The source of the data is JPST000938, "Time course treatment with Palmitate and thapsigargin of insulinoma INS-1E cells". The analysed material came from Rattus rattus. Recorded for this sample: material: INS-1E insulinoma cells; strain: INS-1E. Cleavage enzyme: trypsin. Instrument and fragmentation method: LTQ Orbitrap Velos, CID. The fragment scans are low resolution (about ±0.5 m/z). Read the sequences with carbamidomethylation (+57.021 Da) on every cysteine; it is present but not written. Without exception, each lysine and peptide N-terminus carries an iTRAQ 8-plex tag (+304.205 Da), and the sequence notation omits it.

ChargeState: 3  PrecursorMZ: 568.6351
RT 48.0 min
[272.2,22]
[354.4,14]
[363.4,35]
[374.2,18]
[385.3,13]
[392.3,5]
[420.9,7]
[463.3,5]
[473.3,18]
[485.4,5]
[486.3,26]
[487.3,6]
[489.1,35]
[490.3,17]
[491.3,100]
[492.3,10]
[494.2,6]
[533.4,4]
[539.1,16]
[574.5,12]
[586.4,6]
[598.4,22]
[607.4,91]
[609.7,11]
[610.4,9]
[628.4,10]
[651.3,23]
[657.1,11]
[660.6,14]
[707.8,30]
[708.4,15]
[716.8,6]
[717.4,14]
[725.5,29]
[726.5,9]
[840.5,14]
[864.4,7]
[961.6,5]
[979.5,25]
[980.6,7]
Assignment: SVPEM(+15.99)DPAATIPR
P(correct): 99%
Monoisotopic mass: 1702.8867 Da; Error: -1.9 ppm; Explained intensity: 76%; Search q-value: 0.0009; Observed mass: 1702.883 Da; Residues whose order the peaks leave open: P3-E4, P12-R13
Assigned peaks: [(272.2, "y2"), (354.4, "y7-H2O^2"), (363.4, "y7^2"), (385.3, "y3"), (392.3, "b1"), (420.9, "y8^2"), (463.3, "a2"), (473.3, "b2-H2O"), (485.4, "y9-H2O^2"), (486.3, "y4"), (487.3, "y4+i"), (491.3, "b2"), (492.3, "b2+i"), (494.2, "y9^2"), (539.1, "b7^2"), (574.5, "b8^2"), (598.4, "y11-H2O^2"), (607.4, "y11^2"), (628.4, "y6"), (657.1, "y12^2"), (660.6, "b10^2"), (717.4, "b4"), (725.5, "y7"), (726.5, "y7+i"), (840.5, "y8"), (864.4, "b5"), (961.6, "b6-H2O"), (979.5, "b6"), (980.6, "b6+i")]